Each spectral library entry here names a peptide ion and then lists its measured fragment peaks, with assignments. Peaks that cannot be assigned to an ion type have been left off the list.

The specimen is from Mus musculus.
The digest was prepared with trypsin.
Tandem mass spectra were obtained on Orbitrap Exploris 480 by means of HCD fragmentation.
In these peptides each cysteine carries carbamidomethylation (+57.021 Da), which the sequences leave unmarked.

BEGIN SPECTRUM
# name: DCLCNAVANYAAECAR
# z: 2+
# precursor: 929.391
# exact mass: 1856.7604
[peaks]
175.12/7.7 <y1>
246.16/5.9 <y2>
276.07/21.2 <b2>
389.15/10.3 <b3>
406.19/12.3 <y3>
535.23/13.4 <y4>
606.27/20.5 <y5>
677.31/18.9 <y6>
734.26/22.8 <b6>
840.37/16.3 <y7>
954.40/33.6 <y8>
1008.42/6.7 <y9-NH3>
1025.45/100.0 <y9>
1124.52/51.9 <y10>
1195.55/22.6 <y11>
1309.60/23.0 <y12>
1469.63/19.5 <y13>
END SPECTRUM
Match confidence: near certain